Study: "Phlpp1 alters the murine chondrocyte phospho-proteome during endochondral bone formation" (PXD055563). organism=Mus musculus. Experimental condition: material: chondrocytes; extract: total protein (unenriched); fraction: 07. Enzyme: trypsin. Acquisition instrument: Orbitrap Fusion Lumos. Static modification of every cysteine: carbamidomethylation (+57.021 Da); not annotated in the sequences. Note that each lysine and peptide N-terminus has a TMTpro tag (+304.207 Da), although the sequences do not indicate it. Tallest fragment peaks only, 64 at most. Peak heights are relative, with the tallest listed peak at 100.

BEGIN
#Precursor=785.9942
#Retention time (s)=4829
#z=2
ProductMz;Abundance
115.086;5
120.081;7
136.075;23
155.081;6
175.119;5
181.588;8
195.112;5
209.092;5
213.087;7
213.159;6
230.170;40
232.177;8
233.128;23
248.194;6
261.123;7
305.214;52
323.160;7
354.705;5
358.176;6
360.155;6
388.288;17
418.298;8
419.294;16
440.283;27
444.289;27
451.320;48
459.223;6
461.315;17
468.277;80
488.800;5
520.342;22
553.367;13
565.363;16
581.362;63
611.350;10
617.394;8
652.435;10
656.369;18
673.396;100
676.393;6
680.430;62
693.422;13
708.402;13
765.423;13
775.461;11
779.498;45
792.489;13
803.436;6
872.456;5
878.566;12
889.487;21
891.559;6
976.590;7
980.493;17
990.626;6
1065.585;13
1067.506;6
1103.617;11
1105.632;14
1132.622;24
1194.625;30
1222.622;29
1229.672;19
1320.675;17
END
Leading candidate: YIVVVQNK
Estimated confidence: 0.99
Elemental formula: C61[13C]14H125N13[15N]4O18; Mass error: -0.1 ppm; Cleavages seen: 7 of 7; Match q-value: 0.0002; Observed mass: 1569.974 Da; Order taken from the database: none
Fragment annotation:
b1 468.277
b2 581.362
b3 680.430
cleaved tag 305.214
y1 451.320
b4 779.498
a1 440.283
Imm-Y 136.075
y2 565.363
a2 553.367
y3 693.422
y4 792.489
b5 878.566
y4-NH3 775.461
a3 652.435
y3-NH3 676.393
y6 990.626
y5 891.559